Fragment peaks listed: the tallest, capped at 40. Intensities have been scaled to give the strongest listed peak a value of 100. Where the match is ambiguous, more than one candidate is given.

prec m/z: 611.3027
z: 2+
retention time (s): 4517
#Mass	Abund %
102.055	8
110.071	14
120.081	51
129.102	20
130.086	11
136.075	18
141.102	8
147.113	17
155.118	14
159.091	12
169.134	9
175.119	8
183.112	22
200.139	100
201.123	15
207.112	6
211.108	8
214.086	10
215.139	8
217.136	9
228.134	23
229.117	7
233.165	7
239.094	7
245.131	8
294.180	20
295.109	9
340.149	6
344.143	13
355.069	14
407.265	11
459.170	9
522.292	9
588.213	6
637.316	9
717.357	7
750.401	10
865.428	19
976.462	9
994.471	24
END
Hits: {"NLEDLDDLFK": "99%"}
Mods: none | Calculated monoisotopic mass: 1220.5925 Da | Error: -1.3 ppm | Bond coverage: 8 of 9 | Neutral mass: 1220.591 Da | Stretches of unproven order: N1-L2
Annotated peaks:
- 147.113: y1
- 294.180: y2
- 407.265: y3
- 522.292: y4
- 637.316: y5
- 750.401: y6
- 865.428: y7
- 994.471: y8
- 228.134: b2
- 129.102: y1-H2O
- 130.086: y1-NH3
- 976.462: y8-H2O
- 211.108: b2-NH3
- 340.149: b3-NH3
- 200.139: a2
- 201.123: internal DL-CO
- 229.117: internal DL
- 344.143: internal DLD
- 459.170: internal DLDD
- 102.055: E immonium
- 120.081: F immonium

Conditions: The sample was prepared from Drosophila melanogaster. The protease here was trypsin. Precursors were fragmented using HCD; instrument: Q Exactive.